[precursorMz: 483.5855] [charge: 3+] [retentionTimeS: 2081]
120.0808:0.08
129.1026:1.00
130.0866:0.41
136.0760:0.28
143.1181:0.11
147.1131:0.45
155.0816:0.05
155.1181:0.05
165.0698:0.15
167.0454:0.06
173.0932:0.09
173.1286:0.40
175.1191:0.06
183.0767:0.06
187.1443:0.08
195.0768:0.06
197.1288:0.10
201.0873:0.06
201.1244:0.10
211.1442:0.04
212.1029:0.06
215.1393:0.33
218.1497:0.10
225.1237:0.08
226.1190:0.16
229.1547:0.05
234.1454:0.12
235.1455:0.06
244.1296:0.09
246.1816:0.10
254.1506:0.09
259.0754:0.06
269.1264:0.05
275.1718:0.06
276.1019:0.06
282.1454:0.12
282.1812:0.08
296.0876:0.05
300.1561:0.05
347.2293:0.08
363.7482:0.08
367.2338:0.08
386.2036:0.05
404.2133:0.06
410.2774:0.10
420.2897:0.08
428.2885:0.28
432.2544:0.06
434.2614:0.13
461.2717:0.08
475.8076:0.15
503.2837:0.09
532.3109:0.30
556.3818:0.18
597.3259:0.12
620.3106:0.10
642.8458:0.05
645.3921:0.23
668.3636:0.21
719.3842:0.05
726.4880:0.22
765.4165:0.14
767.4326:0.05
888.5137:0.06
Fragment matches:
* 147.1131 = y_1+ +K
* 246.1816 = y_2+ +V
* 347.2293 = y_3+ +T
* 461.2717 = y_4+ +N
* 532.3109 = y_5+ +A
* 645.3921 = y_6+ +L
* 888.5137 = y_8+ +DK
* 276.1019 = b_2+ +M(ox)Q
* 129.1026 = y_1-H2O+
* 130.0866 = y_1-NH3+
* 229.1547 = y_2-NH3+
* 642.8458 = y_12-NH3++
* 212.1029 = b_2-CH4SO+
* 259.0754 = b_2-NH3+
* 386.2036 = ANTV internal
Matches:
1. M(ox)QEGVDKLANTVK: high, 99%
Modifications: oxidation on M1
Error: +0.4 ppm
Share of listed intensity explained: 36%
Backbone bonds with an ion: 8 of 12
Precursor neutral mass: 1447.735 Da
Residues whose order the peaks leave open: M1-Q2, E3-V5, D6-K7

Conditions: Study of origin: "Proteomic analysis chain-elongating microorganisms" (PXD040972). The sample: organism: Clostridium kluyveri-dominated enrichment culture; material: cell pellet; medium: mineral medium. Proteolytic enzyme: trypsin. Spectra were recorded on Q Exactive using HCD fragmentation.